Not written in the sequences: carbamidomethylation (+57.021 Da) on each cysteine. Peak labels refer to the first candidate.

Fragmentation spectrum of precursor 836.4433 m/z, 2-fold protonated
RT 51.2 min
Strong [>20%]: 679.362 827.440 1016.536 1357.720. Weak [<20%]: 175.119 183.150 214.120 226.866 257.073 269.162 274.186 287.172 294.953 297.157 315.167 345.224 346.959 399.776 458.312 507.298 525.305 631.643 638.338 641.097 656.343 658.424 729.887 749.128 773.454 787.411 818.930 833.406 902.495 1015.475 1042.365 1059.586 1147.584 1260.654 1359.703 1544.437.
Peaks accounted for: 175.119 -> y1 | 214.120 -> b3 | 274.186 -> y2 | 287.172 -> a4 | 297.157 -> b4-H2O | 315.167 -> b4 | 345.224 -> y3 | 458.312 -> y4 | 507.298 -> b6-H2O | 525.305 -> b6 | 638.338 -> b7-H2O | 656.343 -> b7 | 658.424 -> y6 | 679.362 -> y12++ | 729.887 -> y13++ | 773.454 -> y7 | 827.440 -> precursor-H2O++ | 902.495 -> y8 | 1016.536 -> y9 | 1147.584 -> y10 | 1260.654 -> y11 | 1357.720 -> y12
Top candidate: VGGTPLMNEDSILAVR (very strong)
Error: +3.5 ppm | Source protein: Interferon alpha-6 (IFNA6, P05013) | Position in protein: 129-144

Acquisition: Sample organism: Homo sapiens. Fragmentation was done with HCD.